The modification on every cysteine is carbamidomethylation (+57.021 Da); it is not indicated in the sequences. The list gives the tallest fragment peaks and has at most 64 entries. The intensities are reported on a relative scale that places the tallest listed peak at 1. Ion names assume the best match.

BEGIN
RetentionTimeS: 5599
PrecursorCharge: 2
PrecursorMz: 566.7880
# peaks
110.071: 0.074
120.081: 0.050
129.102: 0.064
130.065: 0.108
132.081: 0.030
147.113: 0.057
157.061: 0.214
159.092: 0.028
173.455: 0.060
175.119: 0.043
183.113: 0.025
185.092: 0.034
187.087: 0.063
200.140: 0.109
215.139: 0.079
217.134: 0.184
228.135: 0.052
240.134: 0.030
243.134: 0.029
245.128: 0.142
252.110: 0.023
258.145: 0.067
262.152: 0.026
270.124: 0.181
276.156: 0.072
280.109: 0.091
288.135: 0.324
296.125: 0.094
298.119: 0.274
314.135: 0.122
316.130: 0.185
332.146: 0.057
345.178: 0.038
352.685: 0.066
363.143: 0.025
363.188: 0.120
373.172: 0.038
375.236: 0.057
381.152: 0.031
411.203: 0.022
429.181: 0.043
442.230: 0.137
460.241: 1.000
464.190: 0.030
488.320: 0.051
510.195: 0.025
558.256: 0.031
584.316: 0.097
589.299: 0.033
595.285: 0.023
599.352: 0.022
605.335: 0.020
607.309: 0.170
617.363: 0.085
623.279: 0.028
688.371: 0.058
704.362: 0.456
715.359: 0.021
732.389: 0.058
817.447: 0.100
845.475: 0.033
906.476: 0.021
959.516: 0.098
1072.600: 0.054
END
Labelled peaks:
147.11	y1
276.16	y2
363.19	y3
460.24	y4
607.31	y5
704.36	y6
352.69	y6++
817.45	y7
316.13	b2
129.10	y1-H2O
258.15	y2-H2O
345.18	y3-H2O
442.23	y4-H2O
589.30	y5-H2O
298.12	b2-H2O
411.20	b3-H2O
288.14	a2
185.09	internal-PS
217.13	internal-PF-CO
245.13	internal-PF
296.13	internal-PSE-H2O
314.14	internal-PSE
558.26	internal-PFPSE
120.08	Imm-F
159.09	Imm-W
Possible sequences:
1) EWLPFPSEK	firm
Modified residues: none
Molecular formula: C55H77N11O15
Protein: Heptosyltransferase (HMPREF0397_0069, D5RA34)
Position in protein: 299-307
Neutral mass: 1131.561 Da
Order taken from the database: E1-W2
Probably co-isolated: IEENHLNLDEILSR (3+, m/z 565.63): y1 175.12, b2 243.13, y2 262.15, y3 375.24, y4 488.32, y5 617.36, b5 623.28, y6 732.39, y7 845.48, y8 959.52, y9 1072.60

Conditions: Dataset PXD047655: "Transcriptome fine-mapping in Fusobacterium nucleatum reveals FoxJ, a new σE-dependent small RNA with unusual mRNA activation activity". Sample species: Fusobacterium nucleatum subsp. nucleatum ATCC 23726. Recorded for this sample: strain: ATCC 23726; material: cells; genome: NZ_CP028109.1. Proteolytic enzyme: trypsin. Setup: Orbitrap Fusion, HCD.